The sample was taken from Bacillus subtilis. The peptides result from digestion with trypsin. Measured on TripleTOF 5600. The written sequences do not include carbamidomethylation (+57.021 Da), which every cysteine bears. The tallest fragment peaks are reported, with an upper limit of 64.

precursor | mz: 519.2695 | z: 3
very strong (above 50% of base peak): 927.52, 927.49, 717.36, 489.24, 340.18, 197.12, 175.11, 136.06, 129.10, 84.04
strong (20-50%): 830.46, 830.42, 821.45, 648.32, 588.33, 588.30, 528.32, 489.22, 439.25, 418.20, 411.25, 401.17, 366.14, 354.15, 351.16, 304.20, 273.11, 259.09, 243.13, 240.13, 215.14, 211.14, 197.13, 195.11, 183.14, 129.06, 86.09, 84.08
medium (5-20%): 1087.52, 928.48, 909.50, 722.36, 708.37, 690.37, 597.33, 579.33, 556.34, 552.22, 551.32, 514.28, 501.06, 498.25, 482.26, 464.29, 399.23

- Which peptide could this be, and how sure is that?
  EIEEKPLEVAQDR [very high, 99%]

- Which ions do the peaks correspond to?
  418.20 y3 | 489.24 y4 | 927.49 y8 | 243.13 b2 | 821.45 b7-H2O | 215.14 a2 | 340.18 internal-PLE | 439.25 internal-PLEV | 86.09 imm(L/I)

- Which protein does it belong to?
  Uncharacterized protein YuaE (yuaE, O32078), residues 63 to 75.

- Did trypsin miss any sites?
  Count: 0.

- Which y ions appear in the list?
  y3, y4 and y8.